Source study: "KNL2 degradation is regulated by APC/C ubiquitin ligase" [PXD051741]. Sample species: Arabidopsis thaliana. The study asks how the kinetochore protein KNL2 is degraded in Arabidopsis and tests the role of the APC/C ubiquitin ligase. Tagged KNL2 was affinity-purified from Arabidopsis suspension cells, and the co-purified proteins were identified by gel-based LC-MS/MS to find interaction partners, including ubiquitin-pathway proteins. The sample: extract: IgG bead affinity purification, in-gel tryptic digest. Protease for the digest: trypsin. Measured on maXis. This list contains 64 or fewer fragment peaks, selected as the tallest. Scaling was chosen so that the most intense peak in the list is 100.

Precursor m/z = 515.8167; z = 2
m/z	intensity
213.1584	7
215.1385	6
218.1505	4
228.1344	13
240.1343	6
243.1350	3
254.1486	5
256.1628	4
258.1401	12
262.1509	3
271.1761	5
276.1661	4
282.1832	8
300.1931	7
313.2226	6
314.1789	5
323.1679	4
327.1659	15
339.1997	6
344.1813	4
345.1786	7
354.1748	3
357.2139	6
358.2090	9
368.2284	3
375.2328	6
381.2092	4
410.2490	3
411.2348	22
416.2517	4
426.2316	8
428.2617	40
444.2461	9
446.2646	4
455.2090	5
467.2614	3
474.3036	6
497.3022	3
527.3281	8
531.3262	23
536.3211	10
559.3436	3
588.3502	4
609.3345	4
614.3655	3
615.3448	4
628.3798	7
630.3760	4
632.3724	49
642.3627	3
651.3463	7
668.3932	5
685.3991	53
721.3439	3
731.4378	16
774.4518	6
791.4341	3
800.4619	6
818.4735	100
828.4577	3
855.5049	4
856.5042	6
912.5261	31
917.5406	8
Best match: LVSVTGVVTR (very strong)
Mods: none
Formula: C45H83N13O14
Calculated mass: 1029.6182 Da
Precursor mass error: +0.6 ppm
Intensity explained: 43%
Observed mass: 1029.619 Da
Residues whose order the peaks leave open: none
Identified fragments:
- y2 +TR, 276.17
- y3 +V, 375.23
- y4 +V, 474.30
- y5 +G, 531.33
- y6 +T, 632.37
- y7 +V, 731.44
- y8 +S, 818.47
- y9 +V, 917.54
- b2 +LV, 213.16
- b3 +S, 300.19
- b9, 856.50
- y3-17, 358.21
- y6-18, 614.37
- y6-17, 615.34
- y7-18^2+, 357.21
- y8-18, 800.46
- b3-18, 282.18
- internal-GVV, 256.16
- internal-SVTG, 345.18